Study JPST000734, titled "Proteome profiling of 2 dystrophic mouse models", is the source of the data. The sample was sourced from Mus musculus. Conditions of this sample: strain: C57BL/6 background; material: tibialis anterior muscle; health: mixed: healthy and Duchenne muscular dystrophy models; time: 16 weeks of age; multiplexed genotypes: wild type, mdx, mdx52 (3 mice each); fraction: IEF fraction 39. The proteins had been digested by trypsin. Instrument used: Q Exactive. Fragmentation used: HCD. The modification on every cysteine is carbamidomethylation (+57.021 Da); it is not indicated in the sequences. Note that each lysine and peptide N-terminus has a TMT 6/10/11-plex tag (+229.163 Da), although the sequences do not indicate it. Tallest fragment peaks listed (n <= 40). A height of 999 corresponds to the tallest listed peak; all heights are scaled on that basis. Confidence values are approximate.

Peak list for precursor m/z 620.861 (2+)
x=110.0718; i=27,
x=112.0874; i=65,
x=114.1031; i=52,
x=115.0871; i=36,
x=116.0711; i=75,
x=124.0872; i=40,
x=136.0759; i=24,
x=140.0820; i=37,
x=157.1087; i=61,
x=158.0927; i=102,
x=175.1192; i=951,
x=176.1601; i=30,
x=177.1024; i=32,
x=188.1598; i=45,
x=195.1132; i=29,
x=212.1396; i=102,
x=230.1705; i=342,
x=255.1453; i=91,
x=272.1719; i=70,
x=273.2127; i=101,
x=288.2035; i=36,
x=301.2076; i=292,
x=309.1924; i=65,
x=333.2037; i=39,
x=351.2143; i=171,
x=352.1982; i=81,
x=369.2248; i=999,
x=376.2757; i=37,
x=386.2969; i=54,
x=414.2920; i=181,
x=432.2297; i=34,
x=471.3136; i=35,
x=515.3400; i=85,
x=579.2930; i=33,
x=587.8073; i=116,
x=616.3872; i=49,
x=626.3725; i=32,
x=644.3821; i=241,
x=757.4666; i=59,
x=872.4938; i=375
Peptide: ALTEIDPPR
Match probability: 99%
Competing matches: nothing close
Matched intensity: 83%
Cleavages seen: 8 of 8
Protein match: Tenascin-N (Tnn, Q80Z71)
Location: 1231-1239
Precursor neutral mass: 1239.707 Da
Identified fragments:
369.22: y3
175.12: y1
872.49: b6
230.17: cleaved tag
301.21: b1
644.38: b4
414.29: b2
351.21: y3-H2O
158.09: y1-NH3
273.21: a1
255.15: y2-NH3
515.34: b3
352.20: y3-NH3
272.17: y2
112.09: imm. R-NH3
157.11: y1-H2O
757.47: b5
386.30: a2
616.39: a4
626.37: b4-H2O
195.11: int. PP